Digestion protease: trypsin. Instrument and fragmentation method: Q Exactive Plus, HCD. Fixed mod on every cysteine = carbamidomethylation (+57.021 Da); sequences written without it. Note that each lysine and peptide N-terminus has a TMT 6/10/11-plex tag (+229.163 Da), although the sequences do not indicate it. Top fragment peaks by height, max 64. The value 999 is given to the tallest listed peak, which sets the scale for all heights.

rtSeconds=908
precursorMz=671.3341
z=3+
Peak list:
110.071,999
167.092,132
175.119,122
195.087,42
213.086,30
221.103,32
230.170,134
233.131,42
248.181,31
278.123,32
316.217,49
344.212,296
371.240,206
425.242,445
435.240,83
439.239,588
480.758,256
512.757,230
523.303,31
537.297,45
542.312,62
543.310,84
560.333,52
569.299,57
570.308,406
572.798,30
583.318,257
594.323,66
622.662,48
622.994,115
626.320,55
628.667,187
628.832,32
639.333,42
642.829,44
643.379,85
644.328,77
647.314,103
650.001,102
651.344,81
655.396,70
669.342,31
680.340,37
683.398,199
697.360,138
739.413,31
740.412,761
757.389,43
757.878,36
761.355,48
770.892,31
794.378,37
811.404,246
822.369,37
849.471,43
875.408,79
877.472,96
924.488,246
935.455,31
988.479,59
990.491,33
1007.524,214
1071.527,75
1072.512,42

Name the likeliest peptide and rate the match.
NPEIGHM(+15.99)LNNPDIM(+15.99)R, high

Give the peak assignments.
110.071 = imm H, 167.092 = GH-CO internal, 175.119 = y1, 195.087 = GH internal, 213.086 = PD internal, 230.170 = intact tag, 316.217 = a1, 344.212 = b1, 371.240 = y3-CH4SO, 435.240 = y3, 439.239 = b6++, 512.757 = b7++, 542.312 = a3, 569.299 = b8++, 570.308 = b3, 583.318 = y5-CH4SO, 626.320 = b9++, 647.314 = y5, 650.001 = precursor-CH4SO+++, 655.396 = a4, 683.398 = b4, 697.360 = y6-CH4SO, 740.412 = b5, 761.355 = y6, 811.404 = y7-CH4SO, 849.471 = a6, 875.408 = y7, 877.472 = b6, 924.488 = y8-CH4SO, 988.479 = y8, 1071.527 = y9-CH4SO

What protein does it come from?
Ubiquilin 1 (UBQLN1, E1C477), residues 215 to 229.

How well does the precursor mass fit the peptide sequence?
Against the calculated m/z of 671.3346, the error is -0.7 ppm.